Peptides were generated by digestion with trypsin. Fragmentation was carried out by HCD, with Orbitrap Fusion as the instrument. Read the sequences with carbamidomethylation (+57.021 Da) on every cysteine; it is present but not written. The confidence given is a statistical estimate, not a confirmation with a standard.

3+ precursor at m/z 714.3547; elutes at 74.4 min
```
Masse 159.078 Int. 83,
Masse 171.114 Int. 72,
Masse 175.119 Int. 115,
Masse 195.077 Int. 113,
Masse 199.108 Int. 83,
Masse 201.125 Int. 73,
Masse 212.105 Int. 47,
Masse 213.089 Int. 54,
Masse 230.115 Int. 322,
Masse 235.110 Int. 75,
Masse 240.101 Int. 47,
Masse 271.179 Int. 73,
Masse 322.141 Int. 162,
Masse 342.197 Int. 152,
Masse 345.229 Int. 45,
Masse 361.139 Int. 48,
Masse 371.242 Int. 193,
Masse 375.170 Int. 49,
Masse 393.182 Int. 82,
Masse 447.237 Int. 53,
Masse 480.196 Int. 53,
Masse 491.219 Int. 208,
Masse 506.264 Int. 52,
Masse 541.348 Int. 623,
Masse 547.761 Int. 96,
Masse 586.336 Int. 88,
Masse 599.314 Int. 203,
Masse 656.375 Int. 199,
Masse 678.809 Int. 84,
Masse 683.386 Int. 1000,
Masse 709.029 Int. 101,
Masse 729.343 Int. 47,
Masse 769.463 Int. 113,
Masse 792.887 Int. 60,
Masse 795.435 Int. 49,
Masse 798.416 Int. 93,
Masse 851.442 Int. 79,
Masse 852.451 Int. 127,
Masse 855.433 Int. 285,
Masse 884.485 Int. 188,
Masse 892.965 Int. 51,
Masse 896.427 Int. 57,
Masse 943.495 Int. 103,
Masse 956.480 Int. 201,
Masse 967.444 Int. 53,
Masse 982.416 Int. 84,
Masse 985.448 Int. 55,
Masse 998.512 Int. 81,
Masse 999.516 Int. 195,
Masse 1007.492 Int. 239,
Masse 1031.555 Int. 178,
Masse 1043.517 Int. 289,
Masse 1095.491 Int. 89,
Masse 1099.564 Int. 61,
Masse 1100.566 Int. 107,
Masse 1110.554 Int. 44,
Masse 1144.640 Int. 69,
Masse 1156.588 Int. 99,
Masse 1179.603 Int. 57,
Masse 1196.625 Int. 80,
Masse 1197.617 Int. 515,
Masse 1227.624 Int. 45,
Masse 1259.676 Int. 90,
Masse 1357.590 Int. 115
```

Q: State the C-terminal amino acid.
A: That is arginine (R).

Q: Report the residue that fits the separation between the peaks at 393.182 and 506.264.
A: Gap: 113.082 | Match: leucine or isoleucine (L/I) | Residue mass: 113.084

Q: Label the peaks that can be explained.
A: b(2) = 159.078, y(1) = 175.119, b(3) = 322.141, y(6)++ = 342.197, int(STGD) = 361.139, y(3) = 371.242, b(4)-H2O = 375.170, b(4) = 393.182, int(CTFA) = 480.196, b(5) = 506.264, y(5) = 586.336, y(6) = 683.386, y(7) = 798.416, y(8) = 855.433, y(9) = 956.480, b(9)-H2O = 967.444, b(9) = 985.448, y(10) = 1043.517, y(11) = 1156.588, y(12) = 1227.624

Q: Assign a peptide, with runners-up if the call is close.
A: SAYALCTFALSTGDPSQPVR
Assignment confidence: near certain
Probably mixed in: QETSLTSHDLFDIDPVVAR, 3+, precursor 715.03. Ions: y(5) = 541.348, y(6) = 656.375, y(7) = 769.463, y(8) = 884.485, y(9) = 1031.555, y(10) = 1144.640, y(11) = 1259.676